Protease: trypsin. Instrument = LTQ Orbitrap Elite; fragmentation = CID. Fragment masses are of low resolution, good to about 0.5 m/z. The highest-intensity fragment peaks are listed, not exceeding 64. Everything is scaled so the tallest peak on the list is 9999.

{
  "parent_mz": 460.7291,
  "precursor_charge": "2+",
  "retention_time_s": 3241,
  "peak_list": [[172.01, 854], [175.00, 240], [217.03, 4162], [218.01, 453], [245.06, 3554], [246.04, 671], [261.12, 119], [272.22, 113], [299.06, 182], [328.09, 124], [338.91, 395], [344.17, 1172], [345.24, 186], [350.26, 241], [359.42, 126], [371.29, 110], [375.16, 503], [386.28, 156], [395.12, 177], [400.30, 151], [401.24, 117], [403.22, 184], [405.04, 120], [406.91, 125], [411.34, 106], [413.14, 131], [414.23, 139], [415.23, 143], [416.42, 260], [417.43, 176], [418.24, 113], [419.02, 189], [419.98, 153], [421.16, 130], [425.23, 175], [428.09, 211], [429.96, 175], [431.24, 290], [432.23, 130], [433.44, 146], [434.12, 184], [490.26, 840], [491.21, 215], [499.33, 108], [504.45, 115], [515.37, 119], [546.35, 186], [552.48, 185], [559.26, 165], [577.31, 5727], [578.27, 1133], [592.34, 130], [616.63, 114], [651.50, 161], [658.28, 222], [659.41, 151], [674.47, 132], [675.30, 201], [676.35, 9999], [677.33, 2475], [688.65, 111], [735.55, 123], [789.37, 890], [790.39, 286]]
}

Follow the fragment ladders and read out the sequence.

For precursor m/z 460.7291 and charge 2+: neutral mass 919.444 Da.

y ions read from the C-terminal end; the starting point is water plus a proton (19.018):
y1 175.00: +155.98 = R
y3 375.16: +200.16 = a gap that could be A + E, or C + P, or L/I + S, or T + V
y4 490.26: +115.10 = D
y5 577.31: +87.05 = S
y6 676.35: +99.04 = V
y7 789.37: +113.02 = L/I
Remainder from the last y ion to MH+: 131.08 = M

b series, read from the N-terminus, beginning at a proton (1.007):
b2 245.06: +244.05 = a gap that could be D + E, or F + P, or L/I + M, or M(+15.99) + P
b3 344.17: +99.11 = V
b4 431.24: +87.07 = S
b6 675.30: +244.06 = a gap that could be D + E, or F + P, or L/I + M, or M(+15.99) + P
MH+ - H2O - last b ion: 227.14 = a gap that could be A + R, or K/Q + V, or L/I + N

b 675.30 plus y 375.16 differs from the neutral mass plus two protons by 129.00 = E
b 675.30 plus y 175.00 differs from the neutral mass plus two protons by 71.16 = A

Peptide: MLVSDEAR | calculated mass: 919.443 Da. These steps cannot tell L from I.

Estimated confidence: 0.99
Marked peaks: 175.00 y1, 375.16 y3, 490.26 y4, 577.31 y5, 676.35 y6, 338.91 y6++, 789.37 y7, 245.06 b2, 344.17 b3, 431.24 b4, 675.30 b6, 217.03 a2, 491.21 y4 M+1, 578.27 y5 M+1, 677.33 y6 M+1, 790.39 y7 M+1